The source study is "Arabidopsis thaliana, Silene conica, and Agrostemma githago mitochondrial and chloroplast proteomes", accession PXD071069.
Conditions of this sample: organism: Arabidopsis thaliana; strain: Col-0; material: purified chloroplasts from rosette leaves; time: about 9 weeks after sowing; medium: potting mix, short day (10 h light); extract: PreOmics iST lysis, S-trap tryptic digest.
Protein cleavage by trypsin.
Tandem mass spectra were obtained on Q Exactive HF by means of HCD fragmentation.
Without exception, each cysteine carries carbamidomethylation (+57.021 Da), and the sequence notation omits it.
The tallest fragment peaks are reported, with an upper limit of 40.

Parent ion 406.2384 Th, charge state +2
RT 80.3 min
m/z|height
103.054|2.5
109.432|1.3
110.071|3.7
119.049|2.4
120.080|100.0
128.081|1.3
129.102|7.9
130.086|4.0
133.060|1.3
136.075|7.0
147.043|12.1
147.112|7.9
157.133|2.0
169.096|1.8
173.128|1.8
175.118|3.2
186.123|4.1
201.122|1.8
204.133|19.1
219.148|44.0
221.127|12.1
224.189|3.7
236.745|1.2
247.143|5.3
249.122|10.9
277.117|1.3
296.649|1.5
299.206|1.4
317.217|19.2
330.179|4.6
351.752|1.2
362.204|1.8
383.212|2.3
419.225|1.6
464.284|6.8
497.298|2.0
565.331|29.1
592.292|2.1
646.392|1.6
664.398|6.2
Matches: {"FVTFLGK": "99%"}
Formula: C41H62N8O9
Error: -2.1 ppm
Bond coverage: 6 of 6
Measured neutral mass: 810.462 Da
Order taken from the database: none
Peak labels: y1+ +K 147.11; y2+ +G 204.13; y3+ +L 317.22; y4+ +F 464.28; y5+ +T 565.33; y6+ +V 664.40; b2+ +FV 247.14; y1-H2O+ 129.10; y1-NH3+ 130.09; y2-H2O+ 186.12; y3-H2O+ 299.21; y6-H2O+ 646.39; b3-H2O+ 330.18; a2+ 219.15; int(VT-CO) 173.13; int(VT) 201.12; int(TF-CO) 221.13; int(TF) 249.12; int(TFL) 362.20; int(TFLG) 419.23; F immonium 120.08